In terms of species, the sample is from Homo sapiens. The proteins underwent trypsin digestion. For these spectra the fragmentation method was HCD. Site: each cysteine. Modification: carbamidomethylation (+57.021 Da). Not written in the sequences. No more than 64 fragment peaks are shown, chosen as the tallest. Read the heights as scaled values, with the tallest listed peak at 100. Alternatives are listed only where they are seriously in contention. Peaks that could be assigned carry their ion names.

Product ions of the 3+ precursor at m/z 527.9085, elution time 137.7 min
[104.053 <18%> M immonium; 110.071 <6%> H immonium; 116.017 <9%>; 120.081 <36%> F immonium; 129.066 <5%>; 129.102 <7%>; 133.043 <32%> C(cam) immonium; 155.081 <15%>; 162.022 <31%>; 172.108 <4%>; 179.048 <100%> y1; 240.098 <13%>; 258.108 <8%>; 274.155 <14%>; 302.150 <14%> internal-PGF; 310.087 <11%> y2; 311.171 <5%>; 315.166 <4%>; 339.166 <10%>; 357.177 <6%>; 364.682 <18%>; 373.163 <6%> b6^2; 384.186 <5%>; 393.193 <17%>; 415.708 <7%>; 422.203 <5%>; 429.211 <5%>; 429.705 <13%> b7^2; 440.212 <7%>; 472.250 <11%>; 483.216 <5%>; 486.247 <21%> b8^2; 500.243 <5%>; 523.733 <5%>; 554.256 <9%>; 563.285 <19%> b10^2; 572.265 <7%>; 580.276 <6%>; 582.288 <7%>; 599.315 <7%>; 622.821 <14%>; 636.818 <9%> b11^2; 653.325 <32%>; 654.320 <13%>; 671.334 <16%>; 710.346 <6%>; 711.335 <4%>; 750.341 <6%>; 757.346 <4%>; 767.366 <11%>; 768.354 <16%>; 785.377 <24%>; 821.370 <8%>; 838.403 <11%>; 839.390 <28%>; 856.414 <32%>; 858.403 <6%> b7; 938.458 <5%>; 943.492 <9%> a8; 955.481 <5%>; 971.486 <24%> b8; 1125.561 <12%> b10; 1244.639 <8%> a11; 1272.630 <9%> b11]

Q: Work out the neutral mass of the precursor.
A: Applying (m/z − 1.00728) × 3 yields 1580.704 Da.

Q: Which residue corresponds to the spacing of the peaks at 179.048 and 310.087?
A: The residue mass of methionine (M) is 131.040, which matches the gap of 131.039.

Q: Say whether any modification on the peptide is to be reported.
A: Nope.

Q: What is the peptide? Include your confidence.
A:
#1 GSCFHRIIPGFMC (secure)